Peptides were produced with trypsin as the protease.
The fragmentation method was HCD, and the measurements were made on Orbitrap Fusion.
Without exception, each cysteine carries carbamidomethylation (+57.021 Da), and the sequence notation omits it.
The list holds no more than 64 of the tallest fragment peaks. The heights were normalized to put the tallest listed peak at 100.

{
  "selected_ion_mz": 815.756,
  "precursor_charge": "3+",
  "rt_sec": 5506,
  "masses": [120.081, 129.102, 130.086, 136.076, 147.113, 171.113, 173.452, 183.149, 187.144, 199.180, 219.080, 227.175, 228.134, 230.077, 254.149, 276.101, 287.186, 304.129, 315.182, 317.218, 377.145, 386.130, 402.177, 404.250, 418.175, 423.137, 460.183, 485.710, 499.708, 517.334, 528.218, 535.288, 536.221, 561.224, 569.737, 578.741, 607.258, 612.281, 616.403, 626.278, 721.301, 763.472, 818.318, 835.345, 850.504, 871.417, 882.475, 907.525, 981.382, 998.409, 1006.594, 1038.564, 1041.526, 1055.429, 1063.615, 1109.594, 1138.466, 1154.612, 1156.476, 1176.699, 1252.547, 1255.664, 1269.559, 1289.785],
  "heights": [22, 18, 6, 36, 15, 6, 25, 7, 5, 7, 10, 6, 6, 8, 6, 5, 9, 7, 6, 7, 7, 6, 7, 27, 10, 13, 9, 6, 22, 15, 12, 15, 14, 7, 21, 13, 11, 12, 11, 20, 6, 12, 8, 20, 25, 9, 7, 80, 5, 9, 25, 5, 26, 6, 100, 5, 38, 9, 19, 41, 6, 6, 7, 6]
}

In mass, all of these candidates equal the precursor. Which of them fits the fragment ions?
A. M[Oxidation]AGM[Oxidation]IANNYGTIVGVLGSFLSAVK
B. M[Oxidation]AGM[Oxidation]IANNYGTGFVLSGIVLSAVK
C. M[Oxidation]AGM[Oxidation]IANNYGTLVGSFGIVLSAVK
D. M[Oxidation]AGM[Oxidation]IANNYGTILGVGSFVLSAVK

D.

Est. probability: 0.99
Peak identities: 120.081 (F immonium), 129.102 (y1-H2O), 130.086 (y1-NH3), 136.076 (Y immonium), 147.113 (y1), 171.113 (internal LG), 199.180 (internal IL-CO), 219.080 (b2), 227.175 (internal IL), 276.101 (b3), 317.218 (y3), 404.250 (y4), 423.137 (b4), 517.334 (y5), 536.221 (b5), 607.258 (b6), 616.403 (y6), 721.301 (b7), 763.472 (y7), 818.318 (b8-NH3), 835.345 (b8), 850.504 (y8), 907.525 (y9), 981.382 (b9-NH3), 998.409 (b9), 1006.594 (y10), 1055.429 (b10), 1063.615 (y11), 1138.466 (b11-H2O), 1156.476 (b11), 1176.699 (y12), 1269.559 (b12), 1289.785 (y13)